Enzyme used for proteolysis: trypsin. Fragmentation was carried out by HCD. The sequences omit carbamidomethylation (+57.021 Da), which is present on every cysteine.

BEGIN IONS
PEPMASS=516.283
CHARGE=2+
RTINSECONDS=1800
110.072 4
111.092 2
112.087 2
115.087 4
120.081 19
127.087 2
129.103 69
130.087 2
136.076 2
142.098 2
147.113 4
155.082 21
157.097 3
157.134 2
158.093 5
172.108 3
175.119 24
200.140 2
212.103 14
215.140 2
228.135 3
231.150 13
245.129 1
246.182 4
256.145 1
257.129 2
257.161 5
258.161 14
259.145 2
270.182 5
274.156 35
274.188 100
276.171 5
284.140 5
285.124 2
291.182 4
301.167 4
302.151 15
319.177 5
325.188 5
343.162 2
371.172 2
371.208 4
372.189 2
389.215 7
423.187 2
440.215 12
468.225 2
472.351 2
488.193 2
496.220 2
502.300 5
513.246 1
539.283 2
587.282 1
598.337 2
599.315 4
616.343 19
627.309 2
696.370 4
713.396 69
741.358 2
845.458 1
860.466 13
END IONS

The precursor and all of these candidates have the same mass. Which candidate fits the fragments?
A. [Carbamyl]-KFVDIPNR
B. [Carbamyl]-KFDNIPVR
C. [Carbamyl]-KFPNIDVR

C, peptide [Carbamyl]-KFPNIDVR. Matched fragment ions of the b and y series: 5 for A, 6 for B and 9 for C.

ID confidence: 0.99
Peak identities:
m/z 175.119: y1
m/z 274.188: y2
m/z 389.215: y3
m/z 502.300: y4
m/z 616.343: y5
m/z 713.396: y6
m/z 860.466: y7
m/z 172.108: b1
m/z 319.177: b2
m/z 158.093: y1-NH3
m/z 257.161: y2-NH3
m/z 371.208: y3-H2O
m/z 372.189: y3-NH3
m/z 598.337: y5-H2O
m/z 599.315: y5-NH3
m/z 696.370: y6-NH3
m/z 301.167: b2-H2O
m/z 302.151: b2-NH3
m/z 513.246: b4-NH3
m/z 257.129: b4-NH3 2+
m/z 741.358: b6-NH3
m/z 291.182: a2
m/z 200.140: NI-CO internal
m/z 212.103: PN internal
m/z 228.135: NI internal
m/z 245.129: FP internal
m/z 325.188: PNI internal
m/z 343.162: NID internal
m/z 440.215: PNID internal
m/z 539.283: PNIDV internal
m/z 112.087: immonium R-NH3
m/z 120.081: immonium F